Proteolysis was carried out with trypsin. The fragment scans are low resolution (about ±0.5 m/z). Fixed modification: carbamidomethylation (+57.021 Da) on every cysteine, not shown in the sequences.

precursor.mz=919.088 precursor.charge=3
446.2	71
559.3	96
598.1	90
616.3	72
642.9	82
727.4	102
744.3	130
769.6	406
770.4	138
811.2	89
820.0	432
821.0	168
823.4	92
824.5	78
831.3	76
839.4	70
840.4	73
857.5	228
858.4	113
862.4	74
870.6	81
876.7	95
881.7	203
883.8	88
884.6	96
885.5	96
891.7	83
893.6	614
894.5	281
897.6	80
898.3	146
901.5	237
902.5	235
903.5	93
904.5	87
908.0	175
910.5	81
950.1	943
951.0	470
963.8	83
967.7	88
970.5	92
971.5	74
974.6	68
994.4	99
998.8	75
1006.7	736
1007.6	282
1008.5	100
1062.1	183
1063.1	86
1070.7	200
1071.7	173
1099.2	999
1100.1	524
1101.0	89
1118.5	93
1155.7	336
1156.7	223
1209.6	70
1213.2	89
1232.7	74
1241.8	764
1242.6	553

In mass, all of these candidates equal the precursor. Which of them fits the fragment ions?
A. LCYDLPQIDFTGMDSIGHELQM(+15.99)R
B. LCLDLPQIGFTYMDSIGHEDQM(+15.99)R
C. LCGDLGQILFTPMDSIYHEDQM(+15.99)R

Candidate C.

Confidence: 0.85
Could also be: LCGDLGQILFTPM(+15.99)DSIYHEDQMR, 0.10
Peak labels (first sequence): [(446.2, "b4"), (559.3, "b5"), (616.3, "b6"), (744.3, "b7"), (769.6, "y12²⁺"), (820.0, "y13²⁺"), (831.3, "y6"), (839.4, "b8-H2O"), (840.4, "b8-NH3"), (857.5, "b8"), (858.4, "b8 M+1"), (881.7, "b16²⁺ or y22³⁺"), (893.6, "y14²⁺"), (950.1, "y15²⁺"), (970.5, "b9"), (994.4, "y7"), (1006.7, "y16²⁺"), (1070.7, "y17²⁺"), (1099.2, "y18²⁺"), (1155.7, "y19²⁺"), (1213.2, "y20²⁺"), (1232.7, "y21-H2O²⁺"), (1241.8, "y21²⁺")]